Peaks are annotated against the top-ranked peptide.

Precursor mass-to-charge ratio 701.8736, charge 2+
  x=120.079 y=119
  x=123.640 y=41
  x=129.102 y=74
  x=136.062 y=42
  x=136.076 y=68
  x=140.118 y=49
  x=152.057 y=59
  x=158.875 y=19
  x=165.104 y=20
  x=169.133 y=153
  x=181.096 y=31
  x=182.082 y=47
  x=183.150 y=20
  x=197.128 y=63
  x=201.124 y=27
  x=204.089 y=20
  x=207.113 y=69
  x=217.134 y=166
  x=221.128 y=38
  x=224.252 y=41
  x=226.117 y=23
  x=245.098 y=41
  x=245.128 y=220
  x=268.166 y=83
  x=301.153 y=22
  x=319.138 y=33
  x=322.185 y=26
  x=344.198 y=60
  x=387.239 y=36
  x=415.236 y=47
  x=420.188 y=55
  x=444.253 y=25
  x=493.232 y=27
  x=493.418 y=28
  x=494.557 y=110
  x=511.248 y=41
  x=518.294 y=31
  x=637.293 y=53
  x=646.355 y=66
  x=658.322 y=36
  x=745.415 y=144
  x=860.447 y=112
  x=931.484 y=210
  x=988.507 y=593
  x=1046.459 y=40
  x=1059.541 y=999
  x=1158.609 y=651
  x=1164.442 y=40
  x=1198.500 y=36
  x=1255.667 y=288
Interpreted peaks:
* 120.079 = immonium F
* 169.133 = int. PV-CO
* 197.128 = int. PV
* 217.134 = a2
* 245.128 = b2
* 268.166 = int. PVA
* 344.198 = b3
* 387.239 = a4
* 415.236 = b4
* 511.248 = int. PVAGAD
* 518.294 = y4
* 646.355 = y5
* 658.322 = b7
* 745.415 = y6
* 860.447 = y7
* 931.484 = y8
* 988.507 = y9
* 1059.541 = y10
* 1158.609 = y11
* 1255.667 = b12
Candidate sequences:
  FPVAGADVQTLRE [99%]
Chemical formula: C62H99N17O20 | Calculated mass: 1401.7252 Da | Precursor mass error: +5.3 ppm | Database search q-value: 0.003 | Species: Homo sapiens | Order taken from the database: F1-P2, T10-R12

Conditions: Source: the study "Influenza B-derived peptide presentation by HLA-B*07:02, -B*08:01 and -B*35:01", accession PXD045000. The sample analysed here came from Homo sapiens. Sample conditions: strain: C1R.B*35:01; material: B-lymphoblastoid cells; genotype: transfected with HLA-B*35:01; treatment: uninfected; extract: HLA class I peptides immunopurified with W6/32 antibody; fraction: pool 7. The workflow contained no protease digestion step. MS/MS acquired on Q Exactive.